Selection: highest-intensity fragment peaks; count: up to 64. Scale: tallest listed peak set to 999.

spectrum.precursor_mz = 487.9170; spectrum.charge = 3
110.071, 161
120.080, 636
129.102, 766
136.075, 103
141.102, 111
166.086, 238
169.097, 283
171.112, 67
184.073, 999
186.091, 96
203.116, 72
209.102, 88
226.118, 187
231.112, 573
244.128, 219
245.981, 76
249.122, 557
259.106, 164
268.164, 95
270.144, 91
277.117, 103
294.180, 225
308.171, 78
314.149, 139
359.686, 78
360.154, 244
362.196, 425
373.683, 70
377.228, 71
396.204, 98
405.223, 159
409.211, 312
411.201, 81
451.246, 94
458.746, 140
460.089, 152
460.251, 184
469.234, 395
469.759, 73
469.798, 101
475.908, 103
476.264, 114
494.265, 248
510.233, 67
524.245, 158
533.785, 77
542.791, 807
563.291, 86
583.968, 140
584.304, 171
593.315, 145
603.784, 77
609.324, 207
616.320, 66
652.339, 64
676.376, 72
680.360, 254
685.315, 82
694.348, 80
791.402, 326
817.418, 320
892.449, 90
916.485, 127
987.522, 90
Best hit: EFTPAVHASLDKF
Confidence: 99%
Mods: none | Monoisotopic mass: 1460.7300 Da | Bonds covered: 10 of 12 | Measured neutral mass: 1460.729 Da | Residues the ladder does not order: E1-F2, S9-L10
Ion assignments: 110.071 [Imm-H] | 120.080 [Imm-F] | 141.102 [internal PA-CO] | 166.086 [y1] | 169.097 [internal PA] | 171.112 [internal AV] | 209.102 [internal HA] | 244.128 [internal DK] | 249.122 [a2] | 259.106 [b2-H2O] | 268.164 [internal PAV] | 270.144 [internal TPA] | 277.117 [b2] | 294.180 [y2] | 308.171 [internal AVH] | 360.154 [b3-H2O] | 362.196 [y10(3+)] | 405.223 [internal PAVH] | 409.211 [y3] | 458.746 [y8(2+)] | 476.264 [internal PAVHA] | 494.265 [y9(2+)] | 533.785 [y10-H2O(2+)] | 542.791 [y10(2+)] | 563.291 [internal PAVHAS] | 584.304 [y11-H2O(2+)] | 593.315 [y11(2+)] | 609.324 [y5] | 680.360 [y6] | 817.418 [y7] | 916.485 [y8] | 987.522 [y9]

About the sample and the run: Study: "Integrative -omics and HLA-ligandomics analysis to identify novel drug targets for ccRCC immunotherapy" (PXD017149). Taxon: Homo sapiens. HLA class I (W6/32) and class II (Tü39, L243) peptide complexes immunoaffinity purified from tissue; peptides analysed by reversed-phase nanoLC-MS/MS on LTQ Orbitrap, five technical replicates per sample; Proteome Discoverer search, unspecific cleavage, 5% FDR. Sample conditions: material: tumor tissue; clinical group: clear cell renal cell carcinoma; extract: HLA class II peptides (Tü39 and L243 immunoprecipitation). No digest: the peptides were measured without adding a protease. These are HCD spectra acquired on LTQ Orbitrap.